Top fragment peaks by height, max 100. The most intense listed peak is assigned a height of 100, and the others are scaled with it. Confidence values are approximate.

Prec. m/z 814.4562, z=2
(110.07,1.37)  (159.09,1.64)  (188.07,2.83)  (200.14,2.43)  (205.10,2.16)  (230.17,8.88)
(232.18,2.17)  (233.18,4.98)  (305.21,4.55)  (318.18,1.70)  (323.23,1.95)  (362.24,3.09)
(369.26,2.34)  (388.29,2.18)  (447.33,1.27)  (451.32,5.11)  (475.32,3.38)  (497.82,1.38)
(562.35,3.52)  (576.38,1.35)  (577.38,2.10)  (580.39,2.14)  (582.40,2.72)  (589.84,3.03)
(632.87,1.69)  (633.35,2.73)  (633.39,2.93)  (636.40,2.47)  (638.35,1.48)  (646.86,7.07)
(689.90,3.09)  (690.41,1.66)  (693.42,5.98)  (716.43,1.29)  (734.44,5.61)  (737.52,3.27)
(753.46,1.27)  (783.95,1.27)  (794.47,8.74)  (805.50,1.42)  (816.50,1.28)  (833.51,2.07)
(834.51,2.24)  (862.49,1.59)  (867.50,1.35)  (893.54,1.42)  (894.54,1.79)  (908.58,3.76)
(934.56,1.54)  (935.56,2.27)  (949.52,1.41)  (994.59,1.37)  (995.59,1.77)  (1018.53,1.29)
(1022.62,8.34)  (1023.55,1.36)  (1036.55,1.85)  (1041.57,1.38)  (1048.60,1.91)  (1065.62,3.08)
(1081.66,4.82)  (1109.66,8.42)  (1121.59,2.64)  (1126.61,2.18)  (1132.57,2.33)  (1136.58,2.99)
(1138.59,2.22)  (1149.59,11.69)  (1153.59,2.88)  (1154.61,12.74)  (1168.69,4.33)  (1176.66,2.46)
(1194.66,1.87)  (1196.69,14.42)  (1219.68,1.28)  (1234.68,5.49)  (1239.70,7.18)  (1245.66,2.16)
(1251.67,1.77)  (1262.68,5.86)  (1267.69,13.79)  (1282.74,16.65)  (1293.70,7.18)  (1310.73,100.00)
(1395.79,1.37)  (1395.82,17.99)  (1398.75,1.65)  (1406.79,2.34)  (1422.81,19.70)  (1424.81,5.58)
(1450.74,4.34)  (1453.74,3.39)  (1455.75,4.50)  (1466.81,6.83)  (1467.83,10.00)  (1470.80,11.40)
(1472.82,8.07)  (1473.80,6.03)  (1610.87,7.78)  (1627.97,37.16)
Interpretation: [TMTpro]-K[TMTpro]GNNSSNIW (prob. 99%)
Mass error: +0.2 ppm
Bond coverage: 7 of 8
Neutral mass: 1626.898 Da
Cleavage: one end was not made by the enzyme
Residues the ladder does not order: G2-N3
Peak identities: imm(W) = 159.09, y1 = 205.10, tag ion = 305.21, y2 = 318.18, b6-H2O^2 = 589.84, b7-H2O^2 = 646.86, b1 = 737.52, b3 = 908.58, b4 = 1022.62, a5 = 1081.66, b5 = 1109.66, a6 = 1168.69, b6 = 1196.69, a7 = 1282.74, b7-NH3 = 1293.70, b7 = 1310.73, b8-NH3 = 1406.79

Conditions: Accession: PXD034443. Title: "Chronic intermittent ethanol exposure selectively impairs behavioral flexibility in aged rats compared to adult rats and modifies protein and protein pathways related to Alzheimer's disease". Sample origin: Rattus norvegicus. Sample details: material: hippocampus; time: young adult (8 weeks old at start); tmt mix: ethanol gavage and water gavage rats; fraction: 11. The protease used was trypsin. Analysis was carried out on Q Exactive HF.